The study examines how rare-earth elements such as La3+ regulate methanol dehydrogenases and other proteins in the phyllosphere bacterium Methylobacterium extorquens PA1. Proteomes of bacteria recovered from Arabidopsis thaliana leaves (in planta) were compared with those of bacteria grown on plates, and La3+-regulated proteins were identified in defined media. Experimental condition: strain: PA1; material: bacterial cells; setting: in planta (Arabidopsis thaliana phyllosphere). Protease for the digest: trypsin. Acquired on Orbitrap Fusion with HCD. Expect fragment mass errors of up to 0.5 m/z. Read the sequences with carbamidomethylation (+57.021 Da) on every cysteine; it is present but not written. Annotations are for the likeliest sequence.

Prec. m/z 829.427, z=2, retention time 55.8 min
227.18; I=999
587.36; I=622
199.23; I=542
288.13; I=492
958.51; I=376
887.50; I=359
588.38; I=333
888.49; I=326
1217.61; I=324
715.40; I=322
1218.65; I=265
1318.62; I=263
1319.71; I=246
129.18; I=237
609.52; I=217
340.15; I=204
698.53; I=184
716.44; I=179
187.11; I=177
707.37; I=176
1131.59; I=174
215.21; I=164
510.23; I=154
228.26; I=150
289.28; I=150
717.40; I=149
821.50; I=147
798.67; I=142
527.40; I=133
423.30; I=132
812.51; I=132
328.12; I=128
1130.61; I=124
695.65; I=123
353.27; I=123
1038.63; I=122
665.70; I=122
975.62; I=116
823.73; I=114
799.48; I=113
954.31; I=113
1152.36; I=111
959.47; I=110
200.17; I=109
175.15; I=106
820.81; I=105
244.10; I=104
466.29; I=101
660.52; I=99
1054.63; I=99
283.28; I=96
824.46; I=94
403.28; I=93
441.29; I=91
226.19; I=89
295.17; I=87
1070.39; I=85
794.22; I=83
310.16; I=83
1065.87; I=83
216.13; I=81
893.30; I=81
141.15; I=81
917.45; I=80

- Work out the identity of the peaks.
  175.15 y1, 199.23 a2, 227.18 b2, 288.13 y2, 340.15 b3, 403.28 y3, 423.30 b4-H2O, 441.29 b4, 587.36 y5, 609.52 y12++, 715.40 y6, 716.44 y6 M+1, 887.50 y8, 958.51 y9, 959.47 y9 M+1, 1054.63 b11-NH3, 1130.61 y11, 1217.61 y12, 1218.65 y12 M+1, 1318.62 y13, 1319.71 y13 M+1

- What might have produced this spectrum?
  * LLLTSGDAGDQPSDLR, near certain

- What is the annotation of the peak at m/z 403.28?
  m/z 403.28 = y3; the last 3 residues (DLR), charge 1+.

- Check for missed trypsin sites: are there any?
  The peptide contains none.

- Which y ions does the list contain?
  y1, y2, y3, y5, y6, y8, y9, y11, y12 and y13.